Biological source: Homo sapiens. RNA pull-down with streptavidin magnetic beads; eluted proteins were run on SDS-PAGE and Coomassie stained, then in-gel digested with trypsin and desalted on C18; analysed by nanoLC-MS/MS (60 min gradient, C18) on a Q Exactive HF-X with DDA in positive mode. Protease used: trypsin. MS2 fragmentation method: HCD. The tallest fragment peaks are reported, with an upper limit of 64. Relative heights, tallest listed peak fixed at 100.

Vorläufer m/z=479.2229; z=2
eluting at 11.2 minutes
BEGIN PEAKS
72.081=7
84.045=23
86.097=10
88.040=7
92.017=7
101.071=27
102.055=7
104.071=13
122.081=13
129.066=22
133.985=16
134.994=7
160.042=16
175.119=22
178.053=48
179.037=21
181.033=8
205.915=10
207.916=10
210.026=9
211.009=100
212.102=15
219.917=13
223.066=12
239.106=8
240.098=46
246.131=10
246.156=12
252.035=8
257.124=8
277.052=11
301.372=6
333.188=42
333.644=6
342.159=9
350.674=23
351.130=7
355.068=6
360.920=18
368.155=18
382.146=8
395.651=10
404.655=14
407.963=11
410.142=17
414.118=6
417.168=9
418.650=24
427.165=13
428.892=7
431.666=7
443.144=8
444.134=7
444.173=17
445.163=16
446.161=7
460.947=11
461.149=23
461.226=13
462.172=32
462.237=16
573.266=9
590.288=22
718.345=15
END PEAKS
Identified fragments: 175.119 (y1 +R); 246.156 (y2 +A); 333.188 (y3 +S); 462.237 (y4 +E); 590.288 (y5 +Q); 718.345 (y6 +Q); 240.098 (b2 +(pyro)-QQ); 368.155 (b3 +Q); 573.266 (y5-NH3); 350.674 (y6-H2O++); 351.130 (b3-NH3); 84.045 (a1); 212.102 (a2); 101.071 (immonium Q); 102.055 (immonium E)
Likeliest peptide: (pyro)-QQQQESAR, secure, 99%
Monoisotopic mass: 956.4312 Da
Precursor error: +0.1 ppm
Intensity explained: 30%
Protein: Pre-mRNA-splicing regulator WTAP (WTAP, Q15007)
Measured neutral mass: 956.431 Da
Residues whose order the peaks leave open: Q1-Q2